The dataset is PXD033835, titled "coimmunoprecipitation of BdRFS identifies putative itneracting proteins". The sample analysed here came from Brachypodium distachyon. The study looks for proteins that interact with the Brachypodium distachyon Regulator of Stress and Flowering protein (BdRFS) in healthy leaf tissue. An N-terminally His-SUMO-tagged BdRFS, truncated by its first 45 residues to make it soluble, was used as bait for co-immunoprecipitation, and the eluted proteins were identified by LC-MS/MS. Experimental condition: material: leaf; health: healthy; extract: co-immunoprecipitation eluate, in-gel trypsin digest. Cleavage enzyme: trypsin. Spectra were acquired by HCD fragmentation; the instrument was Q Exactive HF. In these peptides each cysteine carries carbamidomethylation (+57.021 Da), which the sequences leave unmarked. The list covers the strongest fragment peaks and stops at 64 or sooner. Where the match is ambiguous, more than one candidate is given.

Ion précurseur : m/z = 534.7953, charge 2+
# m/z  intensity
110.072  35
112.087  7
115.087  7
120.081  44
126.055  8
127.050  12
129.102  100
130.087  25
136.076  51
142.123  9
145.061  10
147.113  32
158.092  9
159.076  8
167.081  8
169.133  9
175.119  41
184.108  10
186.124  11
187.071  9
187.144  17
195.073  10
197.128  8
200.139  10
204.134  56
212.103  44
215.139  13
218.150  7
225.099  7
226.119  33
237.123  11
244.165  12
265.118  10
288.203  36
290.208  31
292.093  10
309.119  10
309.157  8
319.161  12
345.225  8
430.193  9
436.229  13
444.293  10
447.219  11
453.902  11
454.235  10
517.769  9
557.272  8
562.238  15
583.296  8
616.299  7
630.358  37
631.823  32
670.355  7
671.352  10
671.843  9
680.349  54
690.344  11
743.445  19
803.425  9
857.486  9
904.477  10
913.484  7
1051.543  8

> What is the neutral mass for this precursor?
The m/z less the proton mass (1.00728), all multiplied by 2, is 1067.576 Da.

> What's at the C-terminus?
R (arginine).

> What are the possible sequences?
NPNLGEVVAR (99%)

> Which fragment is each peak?
b(2) (212.103); y(1) (175.119); y(6) (630.358); y(7) (743.445); a(2) (184.108); b(3)-NH3 (309.119); y(4) (444.293); y(8) (857.486); y(1)-NH3 (158.092); y(3) (345.225); R-NH3 immonium (112.087)
Probable second peptide in the scan: GSVPPNFTLKDQDGK/3 at m/z 534.94, with b(2) (145.061); y(1) (147.113); y(2) (204.134); y(3) (319.161); y(4) (447.219); y(6) (690.344); y(7) (803.425); y(8) (904.477); b(9) (913.484); y(9) (1051.543)